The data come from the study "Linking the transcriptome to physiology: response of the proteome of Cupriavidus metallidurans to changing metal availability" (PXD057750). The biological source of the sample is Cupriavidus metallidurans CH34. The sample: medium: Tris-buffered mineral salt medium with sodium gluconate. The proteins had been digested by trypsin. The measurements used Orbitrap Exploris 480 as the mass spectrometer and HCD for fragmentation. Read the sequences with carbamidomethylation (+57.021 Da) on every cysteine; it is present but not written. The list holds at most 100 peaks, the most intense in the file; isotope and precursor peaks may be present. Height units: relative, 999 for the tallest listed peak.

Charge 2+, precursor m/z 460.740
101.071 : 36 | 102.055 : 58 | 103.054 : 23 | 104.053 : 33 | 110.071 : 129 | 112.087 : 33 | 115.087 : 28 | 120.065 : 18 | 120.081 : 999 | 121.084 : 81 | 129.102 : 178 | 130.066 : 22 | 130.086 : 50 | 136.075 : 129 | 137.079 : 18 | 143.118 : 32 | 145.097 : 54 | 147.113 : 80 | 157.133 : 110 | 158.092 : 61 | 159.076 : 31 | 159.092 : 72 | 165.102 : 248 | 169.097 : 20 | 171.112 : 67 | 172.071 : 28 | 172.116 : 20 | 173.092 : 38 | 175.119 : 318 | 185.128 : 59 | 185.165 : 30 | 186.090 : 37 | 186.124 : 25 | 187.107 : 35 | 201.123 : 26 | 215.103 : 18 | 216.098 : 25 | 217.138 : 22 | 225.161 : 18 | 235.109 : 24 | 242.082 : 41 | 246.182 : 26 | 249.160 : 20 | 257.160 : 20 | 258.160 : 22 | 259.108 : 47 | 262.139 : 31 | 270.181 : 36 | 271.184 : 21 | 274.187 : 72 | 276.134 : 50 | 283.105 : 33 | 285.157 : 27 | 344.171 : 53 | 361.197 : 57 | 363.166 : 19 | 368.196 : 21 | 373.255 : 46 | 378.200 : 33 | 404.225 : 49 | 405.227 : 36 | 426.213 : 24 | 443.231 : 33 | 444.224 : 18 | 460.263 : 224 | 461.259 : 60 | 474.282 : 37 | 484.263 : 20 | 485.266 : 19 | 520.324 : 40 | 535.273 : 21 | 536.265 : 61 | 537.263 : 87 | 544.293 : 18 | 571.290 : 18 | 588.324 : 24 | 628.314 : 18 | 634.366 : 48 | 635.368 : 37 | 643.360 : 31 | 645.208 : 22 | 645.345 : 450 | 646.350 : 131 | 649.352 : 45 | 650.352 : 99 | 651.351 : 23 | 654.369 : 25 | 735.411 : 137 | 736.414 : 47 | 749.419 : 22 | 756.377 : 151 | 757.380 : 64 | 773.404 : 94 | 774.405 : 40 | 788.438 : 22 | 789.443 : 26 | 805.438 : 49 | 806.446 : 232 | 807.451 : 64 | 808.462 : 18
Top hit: FQGNLWR
Confidence in the match: very strong
Modified residues: none
Explained intensity: 43%
Protein: Homogentisate 1,2-dioxygenase (hmgA, Q1LF37)
Residues: 253-259
Assignments: imm. F at 120.08; y5 at 645.35; y1 at 175.12; y6-NH3 at 756.38; y5 iso1 at 646.35; y6 at 773.40; imm. F iso1 at 121.08; imm. W at 159.09; y6-NH3 iso1 at 757.38; y1-NH3 at 158.09; y2 at 361.20; y2-NH3 at 344.17; b2 at 276.13; b2-NH3 at 259.11; y6 iso1 at 774.41; y3 at 474.28; imm. Q at 101.07; imm. R-NH3 at 112.09; internal GN at 172.07; internal GNL at 285.16; y4 at 588.32; y5-NH3 at 628.31